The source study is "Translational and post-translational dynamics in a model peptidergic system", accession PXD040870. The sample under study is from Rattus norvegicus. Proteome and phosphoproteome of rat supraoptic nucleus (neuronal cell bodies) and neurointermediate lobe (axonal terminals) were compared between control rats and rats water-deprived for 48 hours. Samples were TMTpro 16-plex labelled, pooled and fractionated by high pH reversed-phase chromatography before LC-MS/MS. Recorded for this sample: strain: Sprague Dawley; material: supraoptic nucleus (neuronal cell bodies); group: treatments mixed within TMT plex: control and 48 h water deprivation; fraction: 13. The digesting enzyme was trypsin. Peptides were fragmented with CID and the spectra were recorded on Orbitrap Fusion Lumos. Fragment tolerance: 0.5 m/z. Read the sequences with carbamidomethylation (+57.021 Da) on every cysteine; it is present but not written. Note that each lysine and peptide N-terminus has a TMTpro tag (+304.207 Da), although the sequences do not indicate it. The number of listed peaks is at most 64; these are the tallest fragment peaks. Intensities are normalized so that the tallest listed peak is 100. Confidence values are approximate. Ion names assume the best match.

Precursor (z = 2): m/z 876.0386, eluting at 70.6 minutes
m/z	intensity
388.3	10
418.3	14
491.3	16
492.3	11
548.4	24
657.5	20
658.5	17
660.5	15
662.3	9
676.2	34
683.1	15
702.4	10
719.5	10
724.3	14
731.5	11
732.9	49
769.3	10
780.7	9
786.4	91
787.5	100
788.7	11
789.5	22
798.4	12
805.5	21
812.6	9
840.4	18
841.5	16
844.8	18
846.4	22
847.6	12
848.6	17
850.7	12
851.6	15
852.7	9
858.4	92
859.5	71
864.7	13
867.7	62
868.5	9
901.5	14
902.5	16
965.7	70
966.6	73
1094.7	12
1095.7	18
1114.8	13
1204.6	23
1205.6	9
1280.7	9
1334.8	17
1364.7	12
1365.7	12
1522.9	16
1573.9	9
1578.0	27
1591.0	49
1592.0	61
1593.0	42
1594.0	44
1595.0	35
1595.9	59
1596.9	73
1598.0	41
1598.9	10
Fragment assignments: 657.5 y6+ | 786.4 y7+ | 901.5 y8+ | 418.3 b1+ | 850.7 b2+ | 965.7 b3+ | 1094.7 b4+ | 676.2 b7++
Interpretation: LKDENAALIR
Certainty: almost certain
Modifications: only the fixed ones
Elemental formula: C65[13C]14H137N17[15N]4O22
Calculated mass: 1750.0598 Da
Mass error: +1.6 ppm
Share of listed intensity explained: 16%
Backbone bonds with an ion: 5 of 9
Organism: Rattus norvegicus
Observed mass: 1750.063 Da